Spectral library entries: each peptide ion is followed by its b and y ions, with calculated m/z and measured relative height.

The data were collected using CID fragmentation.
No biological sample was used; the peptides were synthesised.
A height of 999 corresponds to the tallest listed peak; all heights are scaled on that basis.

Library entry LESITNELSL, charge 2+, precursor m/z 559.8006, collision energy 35
219.134 519 (y2)
243.134 200 (b2)
330.166 160 (b3)
332.218 200 (y3)
443.250 360 (b4)
461.261 999 (y4)
544.298 240 (b5)
575.304 200 (y5)
658.341 879 (b6)
676.351 480 (y6)
787.383 400 (b7)
789.435 40 (y7)
876.467 80 (y8)
900.467 679 (b8)
987.499 599 (b9)

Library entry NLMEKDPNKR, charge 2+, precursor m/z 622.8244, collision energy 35
175.119 10 (y1)
228.134 40 (b2)
359.175 70 (b3)
379.219 20 (y6++)
417.257 20 (y3)
443.741 10 (y7++)
471.721 20 (b8++)
488.217 150 (b4)
509.261 280 (y8++)
514.310 999 (y4)
535.769 30 (b9++)
565.803 110 (y9++)
616.312 30 (b5)
629.337 90 (y5)
731.339 509 (b6)
757.432 140 (y6)
886.474 150 (y7)
1017.515 110 (y8)
1070.530 90 (b9)

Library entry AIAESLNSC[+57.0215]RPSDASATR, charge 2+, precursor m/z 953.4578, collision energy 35
276.167 20 (y2)
385.208 20 (b4)
434.236 50 (y4)
505.273 899 (y5)
585.324 30 (b6)
600.296 10 (b11++)
604.278 60 (y11++)
620.300 40 (y6)
661.299 50 (y12++)
699.367 10 (b7)
701.325 20 (b13++)
707.332 20 (y7)
717.841 20 (y13++)
761.357 220 (y14++)
780.360 10 (b15++)
786.399 60 (b8)
804.385 380 (y8)
825.879 20 (y15++)
861.397 50 (y16++)
866.402 30 (b17++)
917.939 140 (y17++)
946.430 20 (b9)
1102.531 180 (b10)
1207.548 10 (y11)
1286.616 40 (b12)
1401.643 999 (b13)
1434.675 20 (y13)
1472.680 10 (b14)
1559.712 20 (b15)
1630.749 20 (b16)
1650.750 10 (y15)
1731.797 40 (b17)

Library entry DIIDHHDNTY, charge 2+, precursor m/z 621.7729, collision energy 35
182.081 33 (y1)
229.118 133 (b2)
283.129 122 (y2)
297.648 33 (b5++)
342.202 44 (b3)
366.177 22 (b6++)
393.662 11 (y6++)
397.172 33 (y3)
423.691 55 (b7++)
451.175 22 (y7++)
457.229 44 (b4)
480.712 466 (b8++)
507.717 411 (y8++)
512.199 389 (y4)
531.236 999 (b9++)
564.259 178 (y9++)
594.288 111 (b5)
649.258 55 (y5)
731.347 100 (b6)
786.317 133 (y6)
846.374 211 (b7)
901.344 255 (y7)
960.417 144 (b8)
1014.428 166 (y8)
1061.465 33 (b9)

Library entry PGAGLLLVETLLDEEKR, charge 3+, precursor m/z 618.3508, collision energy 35
175.119 10 (y1)
226.119 40 (b3)
281.153 20 (y4++)
283.140 40 (b4)
303.214 130 (y2)
338.667 30 (y5++)
395.209 60 (y6++)
396.224 90 (b5)
432.257 50 (y3)
451.751 10 (y7++)
502.275 110 (y8++)
509.308 150 (b6)
561.299 330 (y4)
566.796 70 (y9++)
622.392 60 (b7)
672.872 250 (y11++)
676.326 250 (y5)
721.461 120 (b8)
729.414 410 (y12++)
785.956 120 (y13++)
789.410 270 (y6)
814.467 579 (y14++)
839.967 10 (b16++)
850.503 779 (b9)
878.496 999 (y16++)
902.494 60 (y7)
951.551 70 (b10)
1003.542 80 (y8)
1064.635 40 (b11)
1132.584 60 (y9)
1177.719 20 (b12)
1231.653 30 (y10)
1292.746 20 (b13)

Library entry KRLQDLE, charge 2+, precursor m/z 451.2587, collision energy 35
148.060 260 (y1)
261.145 519 (y2)
263.677 30 (b4++)
285.203 110 (b2)
321.190 410 (b5++)
376.171 50 (y3)
377.732 999 (b6++)
387.211 200 (y6++)
398.287 70 (b3)
504.230 20 (y4)
526.346 380 (b4)
617.314 60 (y5)
641.373 949 (b5)
754.457 340 (b6)
773.415 90 (y6)

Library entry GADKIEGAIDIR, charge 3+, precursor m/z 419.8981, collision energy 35
129.066 50 (b2)
175.119 10 (y1)
244.093 20 (b3)
258.661 300 (y4++)
288.203 240 (y2)
294.179 50 (y5++)
307.661 40 (b6++)
322.690 100 (y6++)
336.172 20 (b7++)
371.690 200 (b8++)
372.188 80 (b4)
387.211 20 (y7++)
403.230 629 (y3)
428.232 90 (b9++)
485.272 130 (b5)
507.801 40 (y9++)
516.314 380 (y4)
565.314 999 (y10++)
587.351 20 (y5)
614.314 120 (b6)
644.373 70 (y6)
671.336 60 (b7)
742.373 350 (b8)